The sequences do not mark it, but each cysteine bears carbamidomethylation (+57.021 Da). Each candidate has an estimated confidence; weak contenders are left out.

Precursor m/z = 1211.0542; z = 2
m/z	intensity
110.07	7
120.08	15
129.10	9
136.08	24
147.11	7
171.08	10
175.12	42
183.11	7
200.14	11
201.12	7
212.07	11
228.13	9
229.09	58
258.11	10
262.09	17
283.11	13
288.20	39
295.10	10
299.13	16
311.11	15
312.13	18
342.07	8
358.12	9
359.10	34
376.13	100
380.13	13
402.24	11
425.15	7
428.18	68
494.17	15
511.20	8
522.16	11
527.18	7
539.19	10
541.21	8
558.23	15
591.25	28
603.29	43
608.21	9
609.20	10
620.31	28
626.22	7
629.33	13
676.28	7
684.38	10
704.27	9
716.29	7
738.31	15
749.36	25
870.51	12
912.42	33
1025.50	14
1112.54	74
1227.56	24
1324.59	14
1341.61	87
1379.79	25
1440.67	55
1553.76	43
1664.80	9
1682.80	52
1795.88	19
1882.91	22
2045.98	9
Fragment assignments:
- y1 +R, 175.12
- y2 +I, 288.20
- y3 +N, 402.24
- y4 +W[Dioxidation], 620.31
- y5 +E, 749.36
- y6 +Y, 912.42
- y7 +L, 1025.50
- y8 +S, 1112.54
- y9 +D, 1227.56
- y10 +N, 1341.61
- y11 +V, 1440.67
- y12 +L, 1553.76
- y13 +E, 1682.80
- y14 +I, 1795.88
- y15 +S, 1882.91
- y16 +Y, 2045.98
- b2 +NN, 229.09
- b3 +M[Oxidation], 376.13
- b4 +Y, 539.19
- b5 +S, 626.22
- y4-NH3, 603.29
- y10-NH3, 1324.59
- y13-H2O, 1664.80
- b2-NH3, 212.07
- b3-CH4SO, 312.13
- b3-H2O, 358.12
- b3-NH3, 359.10
- b4-NH3, 522.16
- b5-H2O, 608.21
- b5-NH3, 609.20
- a4, 511.20
- internal SI-H2O, 183.11
- internal NI-CO, 200.14
- internal SI, 201.12
- internal NI, 228.13
- internal NM[Oxidation], 262.09
- internal M[Oxidation]Y-CO, 283.11
- internal M[Oxidation]Y, 311.11
- internal NM[Oxidation]Y, 425.15
- immonium Y, 136.08
Proposed sequence: NNM[Oxidation]YSIELVNDSLYEW[Dioxidation]NIR
Chance of being right: 0.90
Other candidates: none
Calculated mass: 2420.0954 Da
Explained intensity: 75%
Bonds covered: 17 of 18
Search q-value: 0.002
Order taken from the database: none

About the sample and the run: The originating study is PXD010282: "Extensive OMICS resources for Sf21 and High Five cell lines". Organisms in this study: Spodoptera frugiperda and Trichoplusia ni. Sample conditions: strain: Sf21; material: cells; extract: tryptic peptides, high pH reversed-phase prefractionated; method: MaxQuant Andromeda peak list, HCD FTMS. The peptides result from digestion with trypsin. Fragment peaks have been charge-reduced to 1+ wherever their charge could be determined.